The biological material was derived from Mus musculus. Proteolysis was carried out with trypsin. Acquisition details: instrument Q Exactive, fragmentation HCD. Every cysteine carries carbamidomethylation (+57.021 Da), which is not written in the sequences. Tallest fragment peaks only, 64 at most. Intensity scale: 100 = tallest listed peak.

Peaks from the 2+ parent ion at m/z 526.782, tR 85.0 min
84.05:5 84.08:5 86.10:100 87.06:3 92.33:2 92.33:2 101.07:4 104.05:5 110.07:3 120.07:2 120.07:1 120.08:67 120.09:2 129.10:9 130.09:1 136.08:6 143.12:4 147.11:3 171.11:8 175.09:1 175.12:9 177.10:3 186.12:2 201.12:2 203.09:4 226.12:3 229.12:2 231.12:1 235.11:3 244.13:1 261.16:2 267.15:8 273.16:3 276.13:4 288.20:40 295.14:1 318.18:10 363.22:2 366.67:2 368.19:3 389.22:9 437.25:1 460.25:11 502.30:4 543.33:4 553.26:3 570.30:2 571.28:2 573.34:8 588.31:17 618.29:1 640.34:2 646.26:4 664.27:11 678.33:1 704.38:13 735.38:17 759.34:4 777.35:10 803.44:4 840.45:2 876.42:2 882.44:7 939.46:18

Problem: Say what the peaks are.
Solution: y1 +R (175.12), y2 +I (288.20), y4 +GD (460.25), y5 +Q (588.31), y6 +F (735.38), y6^2 (368.19), y7 +F (882.44), y8 +G (939.46), b2 +IG (171.11), b3 +F (318.18), y5-H2O (570.30), y5-NH3 (571.28), a2 (143.12), internal DI-CO (201.12), internal DI (229.12), internal FF-CO (267.15), internal FQ (276.13), internal FF (295.14), imm. Q-NH3 (84.05), imm. L/I (86.10), imm. Q (101.07), imm. F (120.08)

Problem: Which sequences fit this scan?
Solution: IGFFQGDIR (0.99)
Likely also present: EHGPENIVMAIAGNK (3+, m/z 527.27): y1 (147.11), y2 (261.16), y4 (389.22), y5 (502.30), y6 (573.34), b6 (664.27), y7 (704.38), b7 (777.35), y8 (803.44), b8 (876.42)